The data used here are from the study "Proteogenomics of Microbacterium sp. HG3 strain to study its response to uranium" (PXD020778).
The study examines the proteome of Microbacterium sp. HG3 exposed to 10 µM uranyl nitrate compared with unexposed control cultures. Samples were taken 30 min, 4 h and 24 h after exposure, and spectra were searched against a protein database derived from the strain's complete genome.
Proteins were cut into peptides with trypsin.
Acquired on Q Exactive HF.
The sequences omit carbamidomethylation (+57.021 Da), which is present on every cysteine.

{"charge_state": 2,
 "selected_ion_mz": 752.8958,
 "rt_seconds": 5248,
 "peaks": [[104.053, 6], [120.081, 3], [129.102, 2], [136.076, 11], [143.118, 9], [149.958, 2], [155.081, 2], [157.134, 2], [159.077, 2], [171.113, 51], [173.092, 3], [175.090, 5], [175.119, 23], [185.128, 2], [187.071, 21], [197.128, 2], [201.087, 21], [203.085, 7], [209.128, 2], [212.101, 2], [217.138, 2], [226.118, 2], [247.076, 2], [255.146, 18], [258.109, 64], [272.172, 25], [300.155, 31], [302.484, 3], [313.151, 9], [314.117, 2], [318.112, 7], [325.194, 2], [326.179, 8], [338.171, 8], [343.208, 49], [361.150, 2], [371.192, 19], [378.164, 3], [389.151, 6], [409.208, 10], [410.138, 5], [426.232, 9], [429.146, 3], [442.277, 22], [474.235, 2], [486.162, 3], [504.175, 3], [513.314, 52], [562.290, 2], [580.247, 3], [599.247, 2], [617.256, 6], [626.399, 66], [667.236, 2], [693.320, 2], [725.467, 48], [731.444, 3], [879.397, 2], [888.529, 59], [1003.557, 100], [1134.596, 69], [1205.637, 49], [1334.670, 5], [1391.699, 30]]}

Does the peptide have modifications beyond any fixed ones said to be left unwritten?
No modifications to list.

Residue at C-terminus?
It is arginine (R).

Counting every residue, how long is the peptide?
Peptide length = 14 residues.

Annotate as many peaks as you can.
175.119 = y1 +R; 272.172 = y2 +P; 343.208 = y3 +A; 442.277 = y4 +V; 513.314 = y5 +A; 626.399 = y6 +L; 725.467 = y7 +V; 888.529 = y8 +Y; 1003.557 = y9 +D; 1134.596 = y10 +M; 1205.637 = y11 +A; 1334.670 = y12 +E; 1391.699 = y13 +G; 171.113 = b2 +IG; 300.155 = b3 +E; 371.192 = b4 +A; 617.256 = b6 +MD; 879.397 = b8 +YV; 255.146 = y2-NH3; 326.179 = y3-NH3; 599.247 = b6-H2O; 143.118 = a2; 157.134 = int(LA-CO); 159.077 = int(GE-CO); 173.092 = int(EA-CO); 175.090 = int(AM-CO); 185.128 = int(LA); 187.071 = int(GE); 201.087 = int(EA); 203.085 = int(AM); 247.076 = int(MD); 258.109 = int(GEA); 318.112 = int(AMD); 378.164 = int(DYV); 389.151 = int(GEAM); 410.138 = int(MDY); 104.053 = imm. M; 136.076 = imm. Y

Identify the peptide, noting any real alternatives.
IGEAMDYVLAVAPR, confident, 99%

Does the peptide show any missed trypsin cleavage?
Count: 0.

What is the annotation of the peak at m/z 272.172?
m/z 272.172 represents y2, namely the last 2 residues (PR), charge 1+.

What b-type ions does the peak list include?
b2, b3, b4, b6 and b8.

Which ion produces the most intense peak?
It is y9 at m/z 1003.557: the last 9 residues (DYVLAVAPR), charge 1+.